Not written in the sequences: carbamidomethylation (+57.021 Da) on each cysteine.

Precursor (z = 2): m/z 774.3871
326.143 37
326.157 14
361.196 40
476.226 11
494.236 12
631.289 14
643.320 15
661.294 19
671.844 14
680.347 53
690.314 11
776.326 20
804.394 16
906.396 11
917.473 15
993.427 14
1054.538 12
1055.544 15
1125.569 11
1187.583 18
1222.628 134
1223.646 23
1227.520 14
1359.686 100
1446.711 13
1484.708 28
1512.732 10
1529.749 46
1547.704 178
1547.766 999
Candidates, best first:
#1 TSHPAHLLTNDWR (0.99)
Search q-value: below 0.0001
Measured neutral mass: 1546.760 Da
Peaks accounted for: {"b3": 326.143, "y2": 361.196, "y3": 476.226, "b5": 494.236, "b6": 631.289, "y11-NH3 2+": 671.844, "y11 2+": 680.347, "y6": 804.394, "y7": 917.473, "y8": 1054.538, "b10-NH3": 1055.544, "y9": 1125.569, "b11": 1187.583, "y10": 1222.628, "y11": 1359.686, "y12": 1446.711, "prec": 1547.766}

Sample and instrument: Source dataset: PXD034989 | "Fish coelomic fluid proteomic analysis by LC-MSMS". The peptides result from digestion with trypsin. The measurements were made on timsTOF Pro.